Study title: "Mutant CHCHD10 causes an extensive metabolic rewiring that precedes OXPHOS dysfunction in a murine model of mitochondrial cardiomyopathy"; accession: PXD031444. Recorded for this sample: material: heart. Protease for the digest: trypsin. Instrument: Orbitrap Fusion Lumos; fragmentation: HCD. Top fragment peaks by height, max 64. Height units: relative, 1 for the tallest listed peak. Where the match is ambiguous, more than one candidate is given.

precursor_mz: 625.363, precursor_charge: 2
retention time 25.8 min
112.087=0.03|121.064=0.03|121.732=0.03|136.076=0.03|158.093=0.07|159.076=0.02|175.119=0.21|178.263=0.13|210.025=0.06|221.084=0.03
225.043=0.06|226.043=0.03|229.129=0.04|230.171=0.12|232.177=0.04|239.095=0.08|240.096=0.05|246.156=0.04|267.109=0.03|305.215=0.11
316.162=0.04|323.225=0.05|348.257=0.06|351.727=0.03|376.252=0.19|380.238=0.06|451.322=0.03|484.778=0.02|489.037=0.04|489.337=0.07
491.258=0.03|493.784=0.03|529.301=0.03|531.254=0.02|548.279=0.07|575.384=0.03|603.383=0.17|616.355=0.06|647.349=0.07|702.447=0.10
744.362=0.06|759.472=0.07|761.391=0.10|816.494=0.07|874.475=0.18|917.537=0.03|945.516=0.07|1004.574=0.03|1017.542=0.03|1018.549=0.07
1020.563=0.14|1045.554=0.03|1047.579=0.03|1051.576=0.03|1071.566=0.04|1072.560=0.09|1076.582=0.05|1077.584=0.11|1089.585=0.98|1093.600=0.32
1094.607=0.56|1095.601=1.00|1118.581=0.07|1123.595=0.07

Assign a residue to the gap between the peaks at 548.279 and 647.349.
Here the gap is 99.070, a match for valine (V) with its residue mass of 99.068.

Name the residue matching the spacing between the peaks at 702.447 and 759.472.
The residue matching the gap of 57.025 is glycine (G), residue mass 57.021.

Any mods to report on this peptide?
Yes, the peptide is modified: a TMTpro tag on the N-terminus.

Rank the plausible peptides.
(tmtpro)-ALNVGGTSAR
Estimated confidence: very strong, 99%
Alternatives: none

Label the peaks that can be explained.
{"175.119": "y1 +R", "246.156": "y2 +A", "491.258": "y5 +GTS", "548.279": "y6 +G", "647.349": "y7 +V", "761.391": "y8 +N", "874.475": "y9 +L", "376.252": "b1 +(tmtpro)-A", "489.337": "b2 +L", "603.383": "b3 +N", "702.447": "b4 +V", "759.472": "b5 +G", "816.494": "b6 +G", "917.537": "b7 +T", "1004.574": "b8 +S", "158.093": "y1-17", "229.129": "y2-17", "316.162": "y3-17", "531.254": "y6-17", "744.362": "y8-17", "348.257": "a1", "575.384": "a3", "616.355": "prec-18^2+", "112.087": "R-17 immonium", "305.215": "whole tag"}